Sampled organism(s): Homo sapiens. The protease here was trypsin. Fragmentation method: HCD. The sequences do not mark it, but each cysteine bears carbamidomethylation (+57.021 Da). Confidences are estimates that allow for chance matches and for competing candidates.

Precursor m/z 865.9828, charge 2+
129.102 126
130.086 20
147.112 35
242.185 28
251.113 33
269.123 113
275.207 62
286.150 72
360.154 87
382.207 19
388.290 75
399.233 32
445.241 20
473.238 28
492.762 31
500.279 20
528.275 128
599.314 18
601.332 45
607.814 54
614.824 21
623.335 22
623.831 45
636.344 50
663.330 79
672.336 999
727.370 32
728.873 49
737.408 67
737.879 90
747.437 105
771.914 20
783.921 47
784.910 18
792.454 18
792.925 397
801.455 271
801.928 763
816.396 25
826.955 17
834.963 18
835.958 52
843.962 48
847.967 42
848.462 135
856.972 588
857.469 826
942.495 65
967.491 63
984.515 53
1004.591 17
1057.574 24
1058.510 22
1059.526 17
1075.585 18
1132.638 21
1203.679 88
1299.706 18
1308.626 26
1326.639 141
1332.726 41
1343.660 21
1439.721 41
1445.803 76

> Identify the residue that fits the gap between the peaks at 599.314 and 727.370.
The interval measures 128.056 and matches glutamine (Q), residue mass 128.059.

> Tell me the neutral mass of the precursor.
1729.951 Da, the result of (m/z minus 1.00728) times 2.

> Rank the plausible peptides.
ERLEAQTRPFDLKK
Assignment confidence: very high
Other possibilities: none close

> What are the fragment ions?
y(1)-18 129.10; y(1)-17 130.09; y(1) 147.11; internal-LK 242.19; b(2)-17 269.12; y(2) 275.21; b(2) 286.15; internal-PFD 360.15; b(3)-17 382.21; y(3) 388.29; b(3) 399.23; internal-PFDL 473.24; b(8)^2 492.76; a(4) 500.28; b(4) 528.28; b(5) 599.31; internal-PFDLK 601.33; b(10)^2 614.82; b(11)-18^2 663.33; b(11)^2 672.34; b(6) 727.37; b(12)^2 728.87; y(6) 747.44; b(13)-18^2 783.92; y(13)-18^2 792.45; b(13)^2 792.93; y(13)^2 801.46; p-18^2 856.97; p-17^2 857.47; b(8)-17 967.49; b(8) 984.52; y(8) 1004.59; y(9) 1132.64; y(10) 1203.68; b(11)-17 1326.64; y(11) 1332.73; b(11) 1343.66; b(12)-17 1439.72; y(12) 1445.80

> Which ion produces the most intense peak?
m/z 672.336, ion b(11)^2, the first 11 residues (ERLEAQTRPFD), charge 2+.

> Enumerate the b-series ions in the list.
b2, b3, b4, b5, b6, b8, b10, b11, b12 and b13.

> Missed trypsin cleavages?
The sequence shows 2: after R2 and K13.